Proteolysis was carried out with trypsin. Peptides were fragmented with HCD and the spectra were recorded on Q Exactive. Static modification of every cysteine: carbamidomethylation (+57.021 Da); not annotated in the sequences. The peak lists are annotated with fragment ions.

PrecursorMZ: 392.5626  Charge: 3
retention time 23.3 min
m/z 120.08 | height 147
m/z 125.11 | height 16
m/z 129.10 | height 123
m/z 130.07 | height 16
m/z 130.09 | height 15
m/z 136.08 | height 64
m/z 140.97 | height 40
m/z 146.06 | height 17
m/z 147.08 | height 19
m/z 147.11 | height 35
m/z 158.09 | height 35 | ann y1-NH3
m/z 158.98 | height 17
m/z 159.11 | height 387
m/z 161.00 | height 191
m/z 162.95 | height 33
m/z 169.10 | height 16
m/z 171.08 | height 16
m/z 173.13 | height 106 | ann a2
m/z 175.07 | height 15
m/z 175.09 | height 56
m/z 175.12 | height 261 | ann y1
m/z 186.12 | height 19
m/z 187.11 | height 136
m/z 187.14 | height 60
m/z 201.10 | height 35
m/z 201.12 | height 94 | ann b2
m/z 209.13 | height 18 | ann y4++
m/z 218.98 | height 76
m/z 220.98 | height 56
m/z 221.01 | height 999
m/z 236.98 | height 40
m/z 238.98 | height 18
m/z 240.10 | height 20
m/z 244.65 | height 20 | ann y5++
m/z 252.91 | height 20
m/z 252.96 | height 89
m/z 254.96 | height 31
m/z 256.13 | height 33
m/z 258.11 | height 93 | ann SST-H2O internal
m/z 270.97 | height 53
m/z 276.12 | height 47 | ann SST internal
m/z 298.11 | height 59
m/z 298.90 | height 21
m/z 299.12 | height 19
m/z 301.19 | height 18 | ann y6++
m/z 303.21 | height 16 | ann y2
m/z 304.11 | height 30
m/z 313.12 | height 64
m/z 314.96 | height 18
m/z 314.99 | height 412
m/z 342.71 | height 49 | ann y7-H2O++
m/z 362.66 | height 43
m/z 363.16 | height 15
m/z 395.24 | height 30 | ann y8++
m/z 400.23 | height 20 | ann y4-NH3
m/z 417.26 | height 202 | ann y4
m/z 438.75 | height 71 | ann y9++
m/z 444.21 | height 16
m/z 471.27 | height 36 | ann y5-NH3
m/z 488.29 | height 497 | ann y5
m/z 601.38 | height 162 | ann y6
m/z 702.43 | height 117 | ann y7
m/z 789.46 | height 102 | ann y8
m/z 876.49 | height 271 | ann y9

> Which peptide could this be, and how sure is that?
1. LSVSSTIAGGKR - high, 99%

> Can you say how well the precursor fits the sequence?
Error -0.9 ppm vs. calculated m/z 392.5629.

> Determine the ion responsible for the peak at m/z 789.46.
The annotation at m/z 789.46 is y8, which stands for the last 8 residues (STIAGGKR), charge 1+.

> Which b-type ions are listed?
b2.

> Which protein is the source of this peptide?
Cellulose synthase A catalytic subunit 3 [UDP-forming] (CESA3, Q941L0), residues 155 to 166; number of other genes with the same peptide: 1.